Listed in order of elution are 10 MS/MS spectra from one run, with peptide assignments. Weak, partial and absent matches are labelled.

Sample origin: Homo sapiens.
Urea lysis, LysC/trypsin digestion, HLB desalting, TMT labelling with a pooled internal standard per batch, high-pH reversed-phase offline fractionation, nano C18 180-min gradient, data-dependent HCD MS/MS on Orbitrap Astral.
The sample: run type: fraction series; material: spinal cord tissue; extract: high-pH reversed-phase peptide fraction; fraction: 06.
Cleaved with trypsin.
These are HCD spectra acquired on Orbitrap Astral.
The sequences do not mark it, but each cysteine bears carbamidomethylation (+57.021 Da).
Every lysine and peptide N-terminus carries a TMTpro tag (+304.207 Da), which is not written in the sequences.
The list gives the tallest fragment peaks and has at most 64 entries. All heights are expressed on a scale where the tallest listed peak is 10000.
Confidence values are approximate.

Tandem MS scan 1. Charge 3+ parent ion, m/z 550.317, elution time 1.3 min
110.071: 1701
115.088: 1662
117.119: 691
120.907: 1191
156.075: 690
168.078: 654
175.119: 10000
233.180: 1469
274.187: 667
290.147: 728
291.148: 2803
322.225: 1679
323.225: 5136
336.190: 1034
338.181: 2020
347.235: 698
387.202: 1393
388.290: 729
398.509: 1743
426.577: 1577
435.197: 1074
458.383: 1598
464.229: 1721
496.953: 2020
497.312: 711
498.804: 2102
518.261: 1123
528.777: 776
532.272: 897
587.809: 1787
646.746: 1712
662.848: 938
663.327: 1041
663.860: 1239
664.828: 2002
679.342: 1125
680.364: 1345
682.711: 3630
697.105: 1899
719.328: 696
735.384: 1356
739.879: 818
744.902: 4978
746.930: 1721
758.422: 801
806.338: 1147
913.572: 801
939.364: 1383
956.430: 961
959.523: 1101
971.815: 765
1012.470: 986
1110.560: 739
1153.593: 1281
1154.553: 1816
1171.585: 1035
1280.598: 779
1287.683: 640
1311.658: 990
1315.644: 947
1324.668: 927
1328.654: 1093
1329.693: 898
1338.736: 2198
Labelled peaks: -
Top candidate: unassigned

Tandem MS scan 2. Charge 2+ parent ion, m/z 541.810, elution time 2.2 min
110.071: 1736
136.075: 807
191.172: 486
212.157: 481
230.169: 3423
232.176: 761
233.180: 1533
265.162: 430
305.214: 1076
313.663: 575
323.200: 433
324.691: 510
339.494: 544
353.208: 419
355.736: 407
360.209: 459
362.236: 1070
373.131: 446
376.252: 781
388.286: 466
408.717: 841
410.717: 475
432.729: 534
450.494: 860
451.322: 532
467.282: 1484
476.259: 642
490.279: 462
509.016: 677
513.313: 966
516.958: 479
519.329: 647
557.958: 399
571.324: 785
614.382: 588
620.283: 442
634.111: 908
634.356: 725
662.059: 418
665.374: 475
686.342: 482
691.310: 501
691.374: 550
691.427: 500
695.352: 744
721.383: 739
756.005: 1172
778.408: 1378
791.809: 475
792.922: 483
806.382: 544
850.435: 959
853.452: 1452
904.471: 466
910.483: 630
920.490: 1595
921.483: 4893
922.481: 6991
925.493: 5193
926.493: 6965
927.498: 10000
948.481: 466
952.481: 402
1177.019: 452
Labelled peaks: -
Top candidate: no peptide assigned

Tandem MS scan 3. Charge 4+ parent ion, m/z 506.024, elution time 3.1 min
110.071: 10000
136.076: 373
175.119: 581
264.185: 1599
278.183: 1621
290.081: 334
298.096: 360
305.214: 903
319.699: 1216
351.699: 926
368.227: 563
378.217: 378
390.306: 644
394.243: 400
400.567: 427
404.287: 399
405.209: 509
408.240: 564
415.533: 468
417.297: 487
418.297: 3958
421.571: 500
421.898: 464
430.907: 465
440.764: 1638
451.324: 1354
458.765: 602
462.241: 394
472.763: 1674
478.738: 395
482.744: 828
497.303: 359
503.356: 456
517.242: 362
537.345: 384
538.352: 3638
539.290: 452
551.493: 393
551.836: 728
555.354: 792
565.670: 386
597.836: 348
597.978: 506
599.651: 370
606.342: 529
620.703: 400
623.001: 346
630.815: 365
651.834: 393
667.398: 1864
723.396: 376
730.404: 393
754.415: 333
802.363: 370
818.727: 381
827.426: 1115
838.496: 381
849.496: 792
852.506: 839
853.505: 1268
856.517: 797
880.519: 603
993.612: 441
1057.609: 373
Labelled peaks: imm(H) (110.071), b2^2+ (278.183), internal-CE (290.081), internal-HC (298.096), intact tag (305.214), b3^2+ (351.699), a1 (390.306), y4-H2O^2+ (405.209), b4^2+ (408.240), b1 (418.297), y1 (451.324), b5^2+ (472.763), y5^2+ (482.744), b2-H2O (537.345), y2 (538.352), y6^2+ (539.290), b2 (555.354), b7^2+ (597.836), y8-NH3^2+ (651.834), y3 (667.398), y4 (827.426), b5-CH4SO (880.519), b6-CH4SO (993.612), b6 (1057.609)
Top candidate: LHM(ox)LELHCESK - 99%
Matched intensity: 60% | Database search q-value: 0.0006

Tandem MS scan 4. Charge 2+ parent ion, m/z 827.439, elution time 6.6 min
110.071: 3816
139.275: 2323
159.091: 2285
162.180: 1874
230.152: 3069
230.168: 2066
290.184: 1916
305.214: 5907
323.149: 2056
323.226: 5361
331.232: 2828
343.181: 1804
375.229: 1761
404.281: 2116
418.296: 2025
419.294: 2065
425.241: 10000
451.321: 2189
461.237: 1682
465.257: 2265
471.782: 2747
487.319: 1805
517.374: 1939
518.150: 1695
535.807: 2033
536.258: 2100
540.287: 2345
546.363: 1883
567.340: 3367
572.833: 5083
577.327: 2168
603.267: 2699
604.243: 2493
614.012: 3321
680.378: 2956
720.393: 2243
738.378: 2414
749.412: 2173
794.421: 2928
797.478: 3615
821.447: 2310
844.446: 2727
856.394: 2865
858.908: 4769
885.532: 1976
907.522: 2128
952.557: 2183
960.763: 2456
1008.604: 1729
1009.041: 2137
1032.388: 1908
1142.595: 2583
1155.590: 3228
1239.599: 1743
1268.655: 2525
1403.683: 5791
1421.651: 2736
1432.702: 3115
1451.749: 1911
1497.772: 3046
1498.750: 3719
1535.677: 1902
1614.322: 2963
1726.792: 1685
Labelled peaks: -
Top candidate: unassigned

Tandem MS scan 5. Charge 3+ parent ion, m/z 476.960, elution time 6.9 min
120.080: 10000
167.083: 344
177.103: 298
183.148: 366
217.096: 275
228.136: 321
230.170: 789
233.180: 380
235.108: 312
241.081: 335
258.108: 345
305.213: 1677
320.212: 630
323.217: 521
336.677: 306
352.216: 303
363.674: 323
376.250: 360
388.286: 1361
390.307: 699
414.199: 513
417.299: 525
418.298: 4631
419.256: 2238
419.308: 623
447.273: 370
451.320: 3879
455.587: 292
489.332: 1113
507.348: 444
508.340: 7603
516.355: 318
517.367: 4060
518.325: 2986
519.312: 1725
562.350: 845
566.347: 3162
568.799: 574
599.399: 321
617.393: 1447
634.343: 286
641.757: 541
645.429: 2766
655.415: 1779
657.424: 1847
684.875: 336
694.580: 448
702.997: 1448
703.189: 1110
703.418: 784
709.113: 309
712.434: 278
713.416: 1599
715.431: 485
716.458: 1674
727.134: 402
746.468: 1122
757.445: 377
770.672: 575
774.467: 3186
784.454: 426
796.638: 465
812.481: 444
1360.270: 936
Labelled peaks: imm(F) (120.080), internal-VQ (228.136), internal-QE (258.108), intact tag (305.213), a1 (390.307), b1 (418.298), y1 (451.320), y2 (508.340), b2 (517.367), b3 (645.429), y3 (655.415), a4 (746.468), b4-NH3 (757.445), b4 (774.467), y4 (784.454)
Top candidate: IVQEFGK - 95%
Matched intensity: 53% | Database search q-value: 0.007

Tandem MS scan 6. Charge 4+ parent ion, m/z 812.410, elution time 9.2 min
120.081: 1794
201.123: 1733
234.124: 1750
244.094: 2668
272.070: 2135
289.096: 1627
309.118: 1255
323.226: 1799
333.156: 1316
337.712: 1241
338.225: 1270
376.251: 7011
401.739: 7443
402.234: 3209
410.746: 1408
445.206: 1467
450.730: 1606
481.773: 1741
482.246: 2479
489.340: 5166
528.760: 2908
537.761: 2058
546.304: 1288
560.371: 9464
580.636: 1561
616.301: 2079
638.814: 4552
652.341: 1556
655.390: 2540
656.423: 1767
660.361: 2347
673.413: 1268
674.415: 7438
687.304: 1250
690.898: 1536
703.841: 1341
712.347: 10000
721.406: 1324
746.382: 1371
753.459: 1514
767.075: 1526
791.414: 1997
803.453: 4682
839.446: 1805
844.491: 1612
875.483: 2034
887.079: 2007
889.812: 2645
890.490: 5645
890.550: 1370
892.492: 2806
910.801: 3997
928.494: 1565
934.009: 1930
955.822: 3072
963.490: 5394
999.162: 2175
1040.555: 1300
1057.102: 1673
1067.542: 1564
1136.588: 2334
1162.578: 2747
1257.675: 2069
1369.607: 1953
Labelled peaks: -
Top candidate: no reliable match

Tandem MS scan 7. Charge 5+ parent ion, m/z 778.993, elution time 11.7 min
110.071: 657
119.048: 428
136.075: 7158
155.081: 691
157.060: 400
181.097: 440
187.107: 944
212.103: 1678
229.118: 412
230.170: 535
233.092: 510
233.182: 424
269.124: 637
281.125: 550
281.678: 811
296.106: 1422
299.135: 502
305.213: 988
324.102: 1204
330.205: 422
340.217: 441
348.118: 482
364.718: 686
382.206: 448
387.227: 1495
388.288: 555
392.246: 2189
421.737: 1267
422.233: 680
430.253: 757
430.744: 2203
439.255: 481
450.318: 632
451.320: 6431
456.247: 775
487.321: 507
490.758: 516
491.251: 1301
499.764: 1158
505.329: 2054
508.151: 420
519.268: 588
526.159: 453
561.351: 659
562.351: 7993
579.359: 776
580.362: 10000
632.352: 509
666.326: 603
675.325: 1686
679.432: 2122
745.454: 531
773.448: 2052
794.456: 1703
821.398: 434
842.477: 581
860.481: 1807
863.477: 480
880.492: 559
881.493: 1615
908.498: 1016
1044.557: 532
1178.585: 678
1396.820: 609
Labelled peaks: imm(H) (110.071), imm(Y) (136.075), internal-GP (155.081), internal-PN (212.103), internal-VE (229.118), internal-GPN (269.124), internal-PNS-H2O (281.125), y2-H2O^2+ (281.678), internal-YC-CO (296.106), internal-PNS (299.135), intact tag (305.213), internal-YC (324.102), y3^2+ (340.217), internal-LGPN (382.206), b1 (392.246), y1 (451.320), b2-H2O (487.321), b2 (505.329), internal-CYSD (526.159), b3 (562.351), y2 (580.362), y8-H2O^2+ (675.325), y3 (679.432), a5 (745.454), b5 (773.448), y4 (794.456), b6-H2O (842.477), b6 (860.481), y5-H2O (863.477), y5 (881.493), y6 (1044.557), b9 (1178.585)
Top candidate: SLGPNSCSANGPGLYLIHGPNLYCYSDVEK - 90%
Matched intensity: 72% | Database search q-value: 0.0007

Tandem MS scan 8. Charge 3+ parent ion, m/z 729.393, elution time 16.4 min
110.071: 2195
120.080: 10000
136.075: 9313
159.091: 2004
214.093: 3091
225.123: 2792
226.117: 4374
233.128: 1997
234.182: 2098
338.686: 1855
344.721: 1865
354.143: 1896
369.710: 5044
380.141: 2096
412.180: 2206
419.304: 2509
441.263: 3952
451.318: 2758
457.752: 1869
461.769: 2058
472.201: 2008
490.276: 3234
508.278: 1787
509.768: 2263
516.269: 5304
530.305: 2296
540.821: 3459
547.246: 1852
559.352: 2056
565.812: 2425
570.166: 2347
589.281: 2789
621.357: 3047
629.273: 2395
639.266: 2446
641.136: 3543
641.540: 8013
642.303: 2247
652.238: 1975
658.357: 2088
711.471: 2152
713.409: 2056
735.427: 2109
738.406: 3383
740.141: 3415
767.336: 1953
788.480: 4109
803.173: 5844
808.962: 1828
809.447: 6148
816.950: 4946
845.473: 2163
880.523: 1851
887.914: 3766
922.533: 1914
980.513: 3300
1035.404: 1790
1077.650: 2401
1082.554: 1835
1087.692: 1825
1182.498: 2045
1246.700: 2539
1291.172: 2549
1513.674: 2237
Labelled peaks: -
Top candidate: not identified

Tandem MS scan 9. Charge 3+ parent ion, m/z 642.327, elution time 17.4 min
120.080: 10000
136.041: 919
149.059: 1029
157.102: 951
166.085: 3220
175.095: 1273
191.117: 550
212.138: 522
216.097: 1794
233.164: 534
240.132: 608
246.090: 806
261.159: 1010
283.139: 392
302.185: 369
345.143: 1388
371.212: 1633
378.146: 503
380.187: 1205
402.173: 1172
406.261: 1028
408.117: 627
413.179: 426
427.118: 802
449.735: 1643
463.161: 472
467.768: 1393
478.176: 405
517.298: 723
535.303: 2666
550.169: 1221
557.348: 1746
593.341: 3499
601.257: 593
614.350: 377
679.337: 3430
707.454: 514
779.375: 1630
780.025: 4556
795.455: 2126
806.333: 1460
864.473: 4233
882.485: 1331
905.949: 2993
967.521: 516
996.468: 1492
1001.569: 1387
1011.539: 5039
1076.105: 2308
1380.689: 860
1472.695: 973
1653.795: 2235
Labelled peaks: -
Top candidate: unidentified

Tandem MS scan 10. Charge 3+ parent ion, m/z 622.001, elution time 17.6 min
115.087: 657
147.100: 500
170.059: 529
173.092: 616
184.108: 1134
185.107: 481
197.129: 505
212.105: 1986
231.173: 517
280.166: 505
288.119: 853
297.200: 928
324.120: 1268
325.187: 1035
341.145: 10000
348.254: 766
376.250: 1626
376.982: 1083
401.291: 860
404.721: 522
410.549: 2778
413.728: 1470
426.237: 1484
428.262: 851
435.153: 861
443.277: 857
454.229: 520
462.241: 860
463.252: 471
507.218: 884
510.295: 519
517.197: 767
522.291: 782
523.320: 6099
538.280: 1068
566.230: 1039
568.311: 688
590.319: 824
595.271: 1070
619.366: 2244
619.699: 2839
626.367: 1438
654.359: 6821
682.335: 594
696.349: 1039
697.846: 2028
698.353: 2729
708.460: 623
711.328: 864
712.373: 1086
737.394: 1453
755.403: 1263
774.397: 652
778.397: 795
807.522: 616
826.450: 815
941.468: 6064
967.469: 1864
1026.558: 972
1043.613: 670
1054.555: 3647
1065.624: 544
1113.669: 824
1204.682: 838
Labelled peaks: -
Top candidate: no peptide assigned